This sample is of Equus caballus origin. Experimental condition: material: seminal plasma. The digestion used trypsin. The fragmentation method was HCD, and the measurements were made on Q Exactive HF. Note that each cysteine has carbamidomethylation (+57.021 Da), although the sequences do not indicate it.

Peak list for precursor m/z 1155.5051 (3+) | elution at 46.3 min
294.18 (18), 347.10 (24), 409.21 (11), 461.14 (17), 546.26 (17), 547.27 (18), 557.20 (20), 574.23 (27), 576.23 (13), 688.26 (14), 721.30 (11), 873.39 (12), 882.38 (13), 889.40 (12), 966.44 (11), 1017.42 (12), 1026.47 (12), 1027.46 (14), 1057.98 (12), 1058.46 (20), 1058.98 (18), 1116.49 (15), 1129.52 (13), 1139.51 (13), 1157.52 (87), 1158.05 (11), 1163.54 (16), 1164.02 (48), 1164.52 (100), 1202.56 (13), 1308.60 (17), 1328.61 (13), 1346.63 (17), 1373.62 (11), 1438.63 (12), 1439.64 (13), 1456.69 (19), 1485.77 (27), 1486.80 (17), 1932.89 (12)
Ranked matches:
#1 CGENLFMSSIPNSWSDAIQN[Deamidated]WHDEVHDFK (0.40)
#2 CGENLFMSSIPN[Deamidated]SWSDAIQNWHDEVHDFK (0.20)
#3 CGENLFMSSIPNSWSDAIQ[Deamidated]NWHDEVHDFK (0.15)
The site of the modification is ambiguous.
Interpreted peaks under the best match: 294.18 [y2], 409.21 [y3], 546.26 [y4], 889.40 [y7], 1026.47 [y8], 1057.98 [y17²⁺], 347.10 [b3], 461.14 [b4], 574.23 [b5], 721.30 [b6], 557.20 [b5-NH3]